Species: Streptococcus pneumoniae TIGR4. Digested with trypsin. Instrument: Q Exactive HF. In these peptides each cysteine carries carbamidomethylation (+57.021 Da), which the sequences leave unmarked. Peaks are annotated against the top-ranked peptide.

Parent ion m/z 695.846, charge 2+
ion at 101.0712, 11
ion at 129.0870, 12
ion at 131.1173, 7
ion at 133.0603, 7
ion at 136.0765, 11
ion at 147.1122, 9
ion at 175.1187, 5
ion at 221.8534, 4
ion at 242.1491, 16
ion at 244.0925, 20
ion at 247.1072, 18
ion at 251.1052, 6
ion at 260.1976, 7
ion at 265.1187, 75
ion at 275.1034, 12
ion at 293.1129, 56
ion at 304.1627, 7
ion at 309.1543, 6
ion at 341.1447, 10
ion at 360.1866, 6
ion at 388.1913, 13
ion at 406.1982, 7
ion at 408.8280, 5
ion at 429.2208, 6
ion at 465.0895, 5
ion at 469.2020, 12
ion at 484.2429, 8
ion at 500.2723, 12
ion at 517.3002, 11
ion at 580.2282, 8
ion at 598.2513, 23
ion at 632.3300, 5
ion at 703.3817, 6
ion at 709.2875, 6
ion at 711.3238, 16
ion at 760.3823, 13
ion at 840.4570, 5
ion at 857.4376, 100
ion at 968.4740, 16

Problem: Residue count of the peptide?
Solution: 12 amino acid residues.

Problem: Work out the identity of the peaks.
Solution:
mz,ion
101.0712,imm. Q
136.0765,imm. Y
147.1122,y(1)
242.1491,internal-IQ
244.0925,internal-DQ
260.1976,y(2)
265.1187,a(2)
275.1034,b(2)-H2O
293.1129,b(2)
341.1447,internal-PGAD
388.1913,b(3)-H2O
406.1982,b(3)
429.2208,y(8)++
469.2020,internal-PGADQ
484.2429,y(9)-H2O++
500.2723,y(4)-NH3
517.3002,y(4)
598.2513,internal-PGADQE
632.3300,y(5)
760.3823,y(7)
857.4376,y(8)
968.4740,y(9)-NH3

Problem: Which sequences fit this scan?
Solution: EYIQPGADQEIK (0.99)

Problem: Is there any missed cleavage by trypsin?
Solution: Missed cleavages: none.

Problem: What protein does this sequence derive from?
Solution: DNA gyrase subunit B (gyrB, P0A4L9), residues 553 to 564.

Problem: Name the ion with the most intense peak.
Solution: m/z 857.4376 represents y(8), namely the last 8 residues (PGADQEIK), charge 1+.